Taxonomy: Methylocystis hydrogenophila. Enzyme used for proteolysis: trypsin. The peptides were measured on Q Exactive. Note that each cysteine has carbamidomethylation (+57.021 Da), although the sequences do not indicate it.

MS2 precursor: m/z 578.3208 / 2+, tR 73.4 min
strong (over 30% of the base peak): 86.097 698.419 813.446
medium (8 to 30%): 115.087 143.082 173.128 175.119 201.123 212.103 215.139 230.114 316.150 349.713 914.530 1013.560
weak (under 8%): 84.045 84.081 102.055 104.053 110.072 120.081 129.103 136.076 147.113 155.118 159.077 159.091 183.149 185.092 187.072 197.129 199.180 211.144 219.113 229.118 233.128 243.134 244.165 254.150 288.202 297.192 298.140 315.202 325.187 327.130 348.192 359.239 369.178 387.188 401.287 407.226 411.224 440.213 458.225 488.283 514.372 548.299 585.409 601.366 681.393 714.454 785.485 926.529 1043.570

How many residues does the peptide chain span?
Peptide length = 11 residues.

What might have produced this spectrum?
#1 AASLDPIEALR 99%

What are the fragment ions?
175.119 (y1 +R); 288.202 (y2 +L); 359.239 (y3 +A); 488.283 (y4 +E); 601.366 (y5 +I); 698.419 (y6 +P); 349.713 (y6++); 813.446 (y7 +D); 407.226 (y7++); 926.529 (y8 +L); 1013.560 (y9 +S); 143.082 (b2 +AA); 230.114 (b3 +S); 458.225 (b5 +LD); 681.393 (y6-NH3); 212.103 (b3-H2O); 325.187 (b4-H2O); 440.213 (b5-H2O); 115.087 (a2); 159.077 (internal AS); 173.128 (internal SL-CO); 183.149 (internal PI-CO); 201.123 (internal SL); 211.144 (internal PI); 215.139 (internal IE-CO); 229.118 (internal LD); 243.134 (internal IE); 298.140 (internal SLD-H2O); 316.150 (internal SLD); 387.188 (internal ASLD); 411.224 (internal PIEA); 84.045 (imm E-H2O); 86.097 (imm L/I); 102.055 (imm E)